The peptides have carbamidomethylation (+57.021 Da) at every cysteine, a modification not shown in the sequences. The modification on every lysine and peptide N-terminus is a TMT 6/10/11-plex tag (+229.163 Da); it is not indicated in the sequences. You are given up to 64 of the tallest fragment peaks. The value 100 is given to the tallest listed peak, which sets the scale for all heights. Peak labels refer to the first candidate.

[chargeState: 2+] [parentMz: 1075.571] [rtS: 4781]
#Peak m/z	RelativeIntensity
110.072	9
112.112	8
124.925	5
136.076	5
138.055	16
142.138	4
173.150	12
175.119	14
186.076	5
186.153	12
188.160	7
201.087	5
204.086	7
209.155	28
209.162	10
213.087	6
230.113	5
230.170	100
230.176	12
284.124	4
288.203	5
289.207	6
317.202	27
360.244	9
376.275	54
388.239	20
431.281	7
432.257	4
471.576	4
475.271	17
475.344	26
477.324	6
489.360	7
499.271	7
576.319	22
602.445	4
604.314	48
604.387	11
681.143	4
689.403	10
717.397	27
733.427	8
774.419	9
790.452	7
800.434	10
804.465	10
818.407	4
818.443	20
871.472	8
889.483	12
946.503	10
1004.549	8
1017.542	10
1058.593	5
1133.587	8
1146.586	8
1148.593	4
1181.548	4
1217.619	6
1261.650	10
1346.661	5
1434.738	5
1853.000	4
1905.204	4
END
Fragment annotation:
y1 376.275
y2 475.344
y3 604.387
y4 733.427
y5 804.465
y7 1004.549
y8 1133.587
y10 1261.650
b1 317.202
b2 388.239
b3 475.271
b4 604.314
b5 717.397
b6 818.443
b7 889.483
b8 946.503
b9 1017.542
b10 1146.586
b11 1217.619
b12 1346.661
b6-H2O 800.434
b7-H2O 871.472
a1 289.207
a2 360.244
a4 576.319
a5 689.403
a6 790.452
int(AE) 201.087
int(TAG) 230.113
whole tag 230.170
Peptide call: SASELTAGAEAEAEEVK
Confidence in the match: 0.99
Other contenders: none
Modified residues: only the fixed ones
Elemental formula: C85[13C]8H154N20[15N]2O35
Intensity explained: 68%
Cleavages seen: 16 of 16
From protein: Testis-specific Y-encoded-like protein 1 (TSPYL1, Q9H0U9)
Location: 140-156
Species: Homo sapiens

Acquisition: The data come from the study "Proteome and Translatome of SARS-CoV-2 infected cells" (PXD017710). Sample species: Homo sapiens. Conditions of this sample: run type: fraction series; material: cells; fraction: 1. Digestion was done with trypsin. The instrument was Q Exactive HF, and the fragmentation method was HCD.